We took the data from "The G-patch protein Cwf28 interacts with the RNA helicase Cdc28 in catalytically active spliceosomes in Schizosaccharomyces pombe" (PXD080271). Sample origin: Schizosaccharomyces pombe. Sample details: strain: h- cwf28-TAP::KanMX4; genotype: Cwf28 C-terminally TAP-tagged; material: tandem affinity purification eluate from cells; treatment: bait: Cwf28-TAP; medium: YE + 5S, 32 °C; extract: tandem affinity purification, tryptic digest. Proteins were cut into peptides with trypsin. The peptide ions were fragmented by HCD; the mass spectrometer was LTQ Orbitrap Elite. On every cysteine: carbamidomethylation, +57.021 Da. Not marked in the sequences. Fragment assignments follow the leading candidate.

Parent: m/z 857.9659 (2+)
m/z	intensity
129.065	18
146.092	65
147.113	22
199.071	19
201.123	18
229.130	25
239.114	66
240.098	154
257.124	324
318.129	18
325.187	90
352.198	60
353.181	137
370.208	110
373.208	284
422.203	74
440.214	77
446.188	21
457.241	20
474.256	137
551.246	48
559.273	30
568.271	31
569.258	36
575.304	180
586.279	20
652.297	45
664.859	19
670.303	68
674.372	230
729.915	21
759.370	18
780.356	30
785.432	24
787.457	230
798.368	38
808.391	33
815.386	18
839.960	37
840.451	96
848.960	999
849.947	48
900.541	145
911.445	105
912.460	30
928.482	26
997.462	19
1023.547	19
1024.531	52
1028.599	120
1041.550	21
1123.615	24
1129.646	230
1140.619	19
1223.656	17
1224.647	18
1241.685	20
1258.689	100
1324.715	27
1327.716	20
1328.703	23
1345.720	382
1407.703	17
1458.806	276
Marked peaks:
147.11	y1 +K
373.21	y3 +PE
474.26	y4 +T
575.30	y5 +T
674.37	y6 +V
787.46	y7 +I
900.54	y8 +I
1028.60	y9 +Q
1129.65	y10 +T
1258.69	y11 +E
1345.72	y12 +S
1458.81	y13 +I
257.12	b2 +QQ
370.21	b3 +I
457.24	b4 +S
586.28	b5 +E
815.39	b7 +TQ
928.48	b8 +I
1041.55	b9 +I
1140.62	b10 +V
1241.69	b11 +T
1327.72	y12-H2O
1328.70	y12-NH3
239.11	b2-H2O
240.10	b2-NH3
352.20	b3-H2O
353.18	b3-NH3
440.21	b4-NH3
568.27	b5-H2O
569.26	b5-NH3
670.30	b6-NH3
798.37	b7-NH3
911.45	b8-NH3
1023.55	b9-H2O
1024.53	b9-NH3
1223.66	b11-H2O
1224.65	b11-NH3
1324.72	b12-H2O
229.13	a2
848.96	parent-H2O++
201.12	internal IS
318.13	internal SET
446.19	internal SETQ
Likeliest peptide: QQISETQIIVTTPEK
How sure: 99%
PTMs: none
Chemical formula: C74H127N19O27
Calculated monoisotopic mass: 1713.9149 Da
Mass error: +1.4 ppm
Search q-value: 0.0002
Protein's organism: Schizosaccharomyces pombe
Neutral mass: 1713.917 Da